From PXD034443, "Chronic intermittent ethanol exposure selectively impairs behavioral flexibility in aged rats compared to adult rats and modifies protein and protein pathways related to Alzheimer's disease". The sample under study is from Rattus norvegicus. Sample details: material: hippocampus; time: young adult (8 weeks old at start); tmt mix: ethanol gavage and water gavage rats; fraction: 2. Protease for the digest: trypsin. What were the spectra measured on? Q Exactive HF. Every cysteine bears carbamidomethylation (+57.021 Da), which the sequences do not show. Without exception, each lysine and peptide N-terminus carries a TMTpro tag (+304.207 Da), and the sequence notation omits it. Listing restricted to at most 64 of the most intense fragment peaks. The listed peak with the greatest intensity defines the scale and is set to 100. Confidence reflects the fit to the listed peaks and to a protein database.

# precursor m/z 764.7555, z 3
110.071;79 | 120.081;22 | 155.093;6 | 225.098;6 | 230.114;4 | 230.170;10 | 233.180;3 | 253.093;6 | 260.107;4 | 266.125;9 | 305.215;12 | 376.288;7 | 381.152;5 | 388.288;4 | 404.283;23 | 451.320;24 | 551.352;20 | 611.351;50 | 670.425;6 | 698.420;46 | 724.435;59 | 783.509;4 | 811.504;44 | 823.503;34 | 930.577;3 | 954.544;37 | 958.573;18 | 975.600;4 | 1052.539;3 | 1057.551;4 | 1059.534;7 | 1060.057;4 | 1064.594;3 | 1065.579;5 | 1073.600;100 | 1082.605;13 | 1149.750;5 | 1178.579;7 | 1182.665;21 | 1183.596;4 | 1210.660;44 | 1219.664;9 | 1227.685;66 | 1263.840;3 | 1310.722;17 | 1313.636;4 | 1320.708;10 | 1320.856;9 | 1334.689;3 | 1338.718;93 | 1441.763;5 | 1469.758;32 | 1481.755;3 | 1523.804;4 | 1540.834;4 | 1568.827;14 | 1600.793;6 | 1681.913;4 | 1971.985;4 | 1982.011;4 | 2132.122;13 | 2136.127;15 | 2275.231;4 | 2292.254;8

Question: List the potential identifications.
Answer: VFFLFDHQMVLCK 0.99

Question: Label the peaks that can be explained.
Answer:
y1: 451.320
y2: 611.351
y3: 724.435
y4: 823.503
y5: 954.544
y6: 1082.605
y7: 1219.664
y8: 1334.689
y9: 1481.755
b1: 404.283
b2: 551.352
b3: 698.420
b4: 811.504
b5: 958.573
b6: 1073.600
b7: 1210.660
b8: 1338.718
b9: 1469.758
b10: 1568.827
b11: 1681.913
y6-NH3: 1065.579
b8-H2O: 1320.708
a1: 376.288
a3: 670.425
a4: 783.509
a5: 930.577
a7: 1182.665
a8: 1310.722
a9: 1441.763
a10: 1540.834
p: 2292.254
DH-CO internal: 225.098
DH internal: 253.093
QM internal: 260.107
HQ internal: 266.125
DHQ internal: 381.152
immonium H: 110.071
immonium F: 120.081
whole tag: 305.215